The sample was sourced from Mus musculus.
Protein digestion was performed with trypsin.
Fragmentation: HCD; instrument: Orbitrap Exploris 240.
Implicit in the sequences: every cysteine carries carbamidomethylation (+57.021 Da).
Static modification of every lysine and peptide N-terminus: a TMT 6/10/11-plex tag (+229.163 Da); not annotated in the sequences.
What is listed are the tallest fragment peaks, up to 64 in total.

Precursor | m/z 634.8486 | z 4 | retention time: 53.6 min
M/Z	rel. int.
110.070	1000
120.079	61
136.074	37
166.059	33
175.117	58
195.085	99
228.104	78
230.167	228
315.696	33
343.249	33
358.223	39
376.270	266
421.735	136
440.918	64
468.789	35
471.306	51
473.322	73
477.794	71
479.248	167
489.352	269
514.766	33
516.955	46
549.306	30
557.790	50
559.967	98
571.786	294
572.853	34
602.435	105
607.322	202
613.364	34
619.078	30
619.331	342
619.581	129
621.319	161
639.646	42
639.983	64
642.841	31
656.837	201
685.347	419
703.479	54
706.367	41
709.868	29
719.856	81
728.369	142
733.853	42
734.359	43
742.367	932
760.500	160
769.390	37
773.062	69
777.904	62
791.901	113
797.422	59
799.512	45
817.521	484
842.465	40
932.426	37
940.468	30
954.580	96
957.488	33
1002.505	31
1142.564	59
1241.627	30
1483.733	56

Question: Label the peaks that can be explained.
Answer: Imm-H 110.07; internal HG 195.09; tag ion 230.17; b3++ 315.70; b1 343.25; y1 376.27; b5++ 421.74; y7-H2O++ 468.79; y7++ 477.79; b6++ 479.25; y2 489.35; b7++ 514.77; b8++ 571.79; y3 602.44; b3-NH3 613.36; b9++ 621.32; b10++ 656.84; b11++ 685.35; y4 703.48; b12-NH3++ 733.85; b12-NH3++ iso1 734.36; b12++ 742.37; y5 760.50; b13++ 791.90; y6-H2O 799.51; y6 817.52; b5 842.47; b6-NH3 940.47; y7 954.58; b6 957.49; b8 1142.56; b9 1241.63; b12 1483.73

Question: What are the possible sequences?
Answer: IMRPDDANVAGNVHGGTILK [0.99]

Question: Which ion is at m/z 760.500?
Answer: The peak at m/z 760.500 is assigned to y5, which represents the last 5 residues (GTILK), charge 1+.

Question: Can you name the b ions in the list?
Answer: b1, b3, b5, b6, b7, b8, b9, b10, b11, b12 and b13.

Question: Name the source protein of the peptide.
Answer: Cytosolic acyl coenzyme A thioester hydrolase (Acot7, Q91V12), residues 60 to 79.

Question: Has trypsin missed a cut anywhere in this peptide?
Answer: Zero missed sites.